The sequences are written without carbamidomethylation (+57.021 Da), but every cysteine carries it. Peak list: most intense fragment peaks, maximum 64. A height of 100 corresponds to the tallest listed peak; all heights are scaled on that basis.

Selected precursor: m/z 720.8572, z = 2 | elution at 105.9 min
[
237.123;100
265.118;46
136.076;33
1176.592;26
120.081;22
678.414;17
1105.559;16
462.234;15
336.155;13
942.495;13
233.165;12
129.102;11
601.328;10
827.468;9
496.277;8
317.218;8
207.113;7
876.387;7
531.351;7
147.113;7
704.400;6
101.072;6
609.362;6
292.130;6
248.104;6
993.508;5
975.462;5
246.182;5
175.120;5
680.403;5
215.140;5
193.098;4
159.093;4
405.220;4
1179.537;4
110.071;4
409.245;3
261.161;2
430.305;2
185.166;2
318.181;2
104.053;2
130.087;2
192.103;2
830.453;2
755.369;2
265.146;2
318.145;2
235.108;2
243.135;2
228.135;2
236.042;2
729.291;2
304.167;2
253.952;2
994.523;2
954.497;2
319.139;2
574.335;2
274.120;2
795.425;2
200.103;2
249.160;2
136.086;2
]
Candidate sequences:
#1 TYAYDFALSYVK (prob. 99%)
PTMs: none; Formula: C70H97N13O20; Precursor mass error: +1.8 ppm; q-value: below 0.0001; Protein's organism: Nematostella vectensis; Residues whose order the peaks leave open: T1-Y2
Peaks accounted for: y_1 = 147.113 | y_2 = 246.182 | y_3 = 409.245 | y_4 = 496.277 | y_5 = 609.362 | y_6 = 680.403 | y_7 = 827.468 | y_8 = 942.495 | y_9 = 1105.559 | y_10 = 1176.592 | b_2 = 265.118 | b_3 = 336.155 | y_1-H2O = 129.102 | y_1-NH3 = 130.087 | b_3-H2O = 318.145 | a_2 = 237.123 | int YA-CO = 207.113 | int YA = 235.108 | imm(F) = 120.081 | imm(Y) = 136.076

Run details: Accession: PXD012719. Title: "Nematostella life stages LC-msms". The sample was prepared from Nematostella vectensis. For digestion, trypsin was used. Instrument = Q Exactive; fragmentation = HCD.